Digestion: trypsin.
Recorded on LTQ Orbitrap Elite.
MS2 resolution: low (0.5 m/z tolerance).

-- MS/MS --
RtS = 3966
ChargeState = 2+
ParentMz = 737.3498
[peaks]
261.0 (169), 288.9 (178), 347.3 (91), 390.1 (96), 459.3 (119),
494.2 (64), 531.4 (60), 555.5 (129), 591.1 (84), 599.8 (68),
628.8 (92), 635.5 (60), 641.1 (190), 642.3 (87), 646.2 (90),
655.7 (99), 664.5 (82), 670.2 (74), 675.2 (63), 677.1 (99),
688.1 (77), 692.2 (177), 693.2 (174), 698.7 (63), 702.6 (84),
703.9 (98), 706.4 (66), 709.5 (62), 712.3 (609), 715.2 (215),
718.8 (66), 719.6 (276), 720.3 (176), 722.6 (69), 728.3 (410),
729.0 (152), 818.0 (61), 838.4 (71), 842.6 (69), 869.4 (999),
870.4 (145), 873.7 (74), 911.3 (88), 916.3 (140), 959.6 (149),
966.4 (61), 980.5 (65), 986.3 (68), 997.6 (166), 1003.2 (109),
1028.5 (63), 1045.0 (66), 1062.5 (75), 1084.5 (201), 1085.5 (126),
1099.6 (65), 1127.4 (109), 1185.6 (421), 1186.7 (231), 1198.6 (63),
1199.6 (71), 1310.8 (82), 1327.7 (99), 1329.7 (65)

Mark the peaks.
869.4 y7 | 1185.6 y10 | 728.3 p-H2O(2+) | 1186.7 y10 M+1 | 1084.5 y9 | 641.1 y5 | 288.9 b2 | 261.0 a2 | 997.6 y8 | 870.4 y7 M+1 | 1085.5 y9 M+1 | 459.3 b4-H2O | 1127.4 b9 | 1327.7 b11 | 390.1 b3 | 628.8 y11(2+) | 347.3 y3 | 642.3 y5 M+1 | 664.5 b11(2+) | 1099.6 a9 | 494.2 y4 | 1198.6 b10

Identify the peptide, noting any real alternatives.
#1 [Carbamidomethyl]-C[Carbamidomethyl]ATSKPMFFAEK (prob. 90%)

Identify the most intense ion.
m/z 869.4 is labelled y7, which refers to the last 7 residues (PMFFAEK), charge 1+.